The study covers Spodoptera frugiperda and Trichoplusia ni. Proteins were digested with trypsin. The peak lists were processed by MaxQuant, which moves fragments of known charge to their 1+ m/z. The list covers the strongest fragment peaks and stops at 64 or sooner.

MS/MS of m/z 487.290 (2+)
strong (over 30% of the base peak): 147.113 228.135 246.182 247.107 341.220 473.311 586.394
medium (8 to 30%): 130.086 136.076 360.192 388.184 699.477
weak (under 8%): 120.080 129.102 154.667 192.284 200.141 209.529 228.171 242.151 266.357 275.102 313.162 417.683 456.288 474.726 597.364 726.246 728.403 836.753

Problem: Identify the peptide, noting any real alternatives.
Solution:
- [Gln->pyro-Glu]-QYILNIVK | very high, 99%

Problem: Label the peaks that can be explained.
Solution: 129.102 y(1)-H2O; 130.086 y(1)-NH3; 136.076 imm. Y; 147.113 y(1); 200.141 internal-LN-CO; 228.135 internal-LN; 228.171 y(2)-H2O; 246.182 y(2); 247.107 a(2); 275.102 b(2); 341.220 internal-ILN; 360.192 a(3); 388.184 b(3); 456.288 y(4)-NH3; 473.311 y(4); 586.394 y(5); 699.477 y(6); 728.403 b(6)

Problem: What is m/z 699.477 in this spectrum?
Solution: m/z 699.477 is y(6): the last 6 residues (ILNIVK), charge 1+.

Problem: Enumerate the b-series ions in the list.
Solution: b2, b3 and b6.